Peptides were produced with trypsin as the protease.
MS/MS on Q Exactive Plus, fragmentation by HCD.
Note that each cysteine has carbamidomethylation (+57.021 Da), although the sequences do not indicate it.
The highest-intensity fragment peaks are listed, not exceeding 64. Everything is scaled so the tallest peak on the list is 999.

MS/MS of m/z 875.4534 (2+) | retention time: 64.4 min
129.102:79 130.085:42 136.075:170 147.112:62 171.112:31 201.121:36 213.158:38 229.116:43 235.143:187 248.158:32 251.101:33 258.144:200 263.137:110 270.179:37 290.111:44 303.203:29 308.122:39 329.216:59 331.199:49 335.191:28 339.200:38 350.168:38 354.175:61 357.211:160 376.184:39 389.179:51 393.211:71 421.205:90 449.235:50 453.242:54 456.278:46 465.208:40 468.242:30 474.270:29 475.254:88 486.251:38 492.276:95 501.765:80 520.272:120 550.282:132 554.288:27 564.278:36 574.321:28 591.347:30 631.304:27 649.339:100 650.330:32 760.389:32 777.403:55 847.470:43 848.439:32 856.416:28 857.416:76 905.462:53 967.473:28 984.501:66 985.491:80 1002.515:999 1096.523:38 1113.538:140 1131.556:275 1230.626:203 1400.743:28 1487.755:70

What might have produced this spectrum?
VYSGLVEPGAQVTNSTK
P(correct): 0.99

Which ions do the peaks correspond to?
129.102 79 y(1)-H2O
130.085 42 y(1)-NH3
136.075 170 imm. Y
147.112 62 y(1)
171.112 31 int GL
201.121 36 int VT
213.158 38 int LV
229.116 43 int VE
235.143 187 a(2)
248.158 32 y(2)
251.101 33 int YS
258.144 200 int SGL
263.137 110 b(2)
270.179 37 int GLV
290.111 44 int YSG-H2O
303.203 29 unassigned
308.122 39 int YSG
329.216 59 unassigned
331.199 49 unassigned
335.191 28 y(3)
339.200 38 unassigned
350.168 38 b(3)
354.175 61 int PGAQ
357.211 160 int SGLV
376.184 39 unassigned
389.179 51 b(4)-H2O
393.211 71 unassigned
421.205 90 int YSGL
449.235 50 y(4)
453.242 54 int PGAQV
456.278 46 unassigned
465.208 40 unassigned
468.242 30 unassigned
474.270 29 unassigned
475.254 88 unassigned
486.251 38 unassigned
492.276 95 a(5)
501.765 80 y(10)++
520.272 120 b(5)
550.282 132 y(5)
554.288 27 int PGAQVT
564.278 36 unassigned
574.321 28 unassigned
591.347 30 unassigned
631.304 27 unassigned
649.339 100 y(6)
650.330 32 unassigned
760.389 32 unassigned
777.403 55 y(7)
847.470 43 unassigned
848.439 32 y(8)
856.416 28 unassigned
857.416 76 unassigned
905.462 53 y(9)
967.473 28 unassigned
984.501 66 y(10)-H2O
985.491 80 y(10)-NH3
1002.515 999 y(10)
1096.523 38 unassigned
1113.538 140 y(11)-H2O
1131.556 275 y(11)
1230.626 203 y(12)
1400.743 28 y(14)
1487.755 70 y(15)